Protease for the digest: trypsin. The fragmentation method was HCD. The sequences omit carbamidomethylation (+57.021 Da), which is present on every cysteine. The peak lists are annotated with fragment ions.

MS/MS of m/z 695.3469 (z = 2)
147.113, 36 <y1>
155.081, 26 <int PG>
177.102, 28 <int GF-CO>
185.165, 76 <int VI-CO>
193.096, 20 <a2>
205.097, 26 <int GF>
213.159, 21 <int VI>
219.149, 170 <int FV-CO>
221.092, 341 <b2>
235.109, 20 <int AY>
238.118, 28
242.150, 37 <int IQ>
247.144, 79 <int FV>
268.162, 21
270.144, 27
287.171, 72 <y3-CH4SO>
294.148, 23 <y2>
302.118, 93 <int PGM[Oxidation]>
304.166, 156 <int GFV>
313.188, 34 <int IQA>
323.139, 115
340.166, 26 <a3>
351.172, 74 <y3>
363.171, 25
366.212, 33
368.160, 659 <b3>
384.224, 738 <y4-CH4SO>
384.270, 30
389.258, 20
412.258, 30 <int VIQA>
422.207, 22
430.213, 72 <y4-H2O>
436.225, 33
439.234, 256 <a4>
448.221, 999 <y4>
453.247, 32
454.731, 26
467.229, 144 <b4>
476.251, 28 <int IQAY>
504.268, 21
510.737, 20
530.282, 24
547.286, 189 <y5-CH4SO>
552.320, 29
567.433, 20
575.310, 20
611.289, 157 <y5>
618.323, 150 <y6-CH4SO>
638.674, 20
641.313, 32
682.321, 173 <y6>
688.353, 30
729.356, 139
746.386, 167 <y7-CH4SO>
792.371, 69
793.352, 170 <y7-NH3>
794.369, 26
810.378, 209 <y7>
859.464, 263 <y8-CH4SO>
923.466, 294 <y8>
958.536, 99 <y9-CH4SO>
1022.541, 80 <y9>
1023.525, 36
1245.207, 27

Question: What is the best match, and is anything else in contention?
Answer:
- YGFVIQAYPGM[Oxidation]K [very strong]

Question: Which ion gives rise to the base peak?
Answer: That's y4 at m/z 448.221, in other words the last 4 residues (PGMK), charge 1+.

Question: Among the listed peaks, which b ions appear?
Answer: b2, b3 and b4.